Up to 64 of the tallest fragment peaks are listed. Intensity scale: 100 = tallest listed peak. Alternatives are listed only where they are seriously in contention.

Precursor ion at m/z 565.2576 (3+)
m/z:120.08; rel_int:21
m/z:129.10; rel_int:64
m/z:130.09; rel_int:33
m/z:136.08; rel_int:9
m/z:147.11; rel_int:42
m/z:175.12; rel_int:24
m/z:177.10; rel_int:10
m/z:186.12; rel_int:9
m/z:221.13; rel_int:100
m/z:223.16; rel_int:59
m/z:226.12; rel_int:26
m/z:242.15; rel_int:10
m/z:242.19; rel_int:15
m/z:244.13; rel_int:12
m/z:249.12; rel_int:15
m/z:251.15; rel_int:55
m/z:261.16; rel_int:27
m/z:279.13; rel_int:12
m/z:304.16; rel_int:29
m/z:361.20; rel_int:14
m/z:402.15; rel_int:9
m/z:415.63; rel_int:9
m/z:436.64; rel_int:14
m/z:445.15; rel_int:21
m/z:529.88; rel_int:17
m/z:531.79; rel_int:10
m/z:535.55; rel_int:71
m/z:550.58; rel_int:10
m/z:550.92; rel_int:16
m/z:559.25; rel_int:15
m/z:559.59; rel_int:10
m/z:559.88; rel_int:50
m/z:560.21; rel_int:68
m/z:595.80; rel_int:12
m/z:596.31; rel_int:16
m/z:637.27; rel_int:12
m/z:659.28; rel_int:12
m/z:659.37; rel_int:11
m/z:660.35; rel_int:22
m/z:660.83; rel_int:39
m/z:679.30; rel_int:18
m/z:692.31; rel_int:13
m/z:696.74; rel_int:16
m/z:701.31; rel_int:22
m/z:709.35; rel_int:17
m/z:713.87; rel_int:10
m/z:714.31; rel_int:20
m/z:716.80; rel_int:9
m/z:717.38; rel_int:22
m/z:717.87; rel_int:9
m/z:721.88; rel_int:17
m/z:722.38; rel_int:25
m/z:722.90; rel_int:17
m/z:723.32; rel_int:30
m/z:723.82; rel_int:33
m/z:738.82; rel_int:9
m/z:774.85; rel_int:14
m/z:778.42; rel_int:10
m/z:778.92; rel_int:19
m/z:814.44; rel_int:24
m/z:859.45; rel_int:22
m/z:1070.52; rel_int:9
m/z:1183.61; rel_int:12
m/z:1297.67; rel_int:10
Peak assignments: no assignments
Candidate peptides: no reliable match

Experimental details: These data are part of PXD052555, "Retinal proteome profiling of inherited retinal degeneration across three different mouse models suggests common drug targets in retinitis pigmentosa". Sample: Mus musculus. Recorded for this sample: material: retina; genotype: wild type; health: healthy; time: postnatal day 38; setting: dark rearing to postnatal day 28, then cyclic light rearing for 9 days; sex: female. Protease used: trypsin. These are HCD spectra acquired on Q Exactive.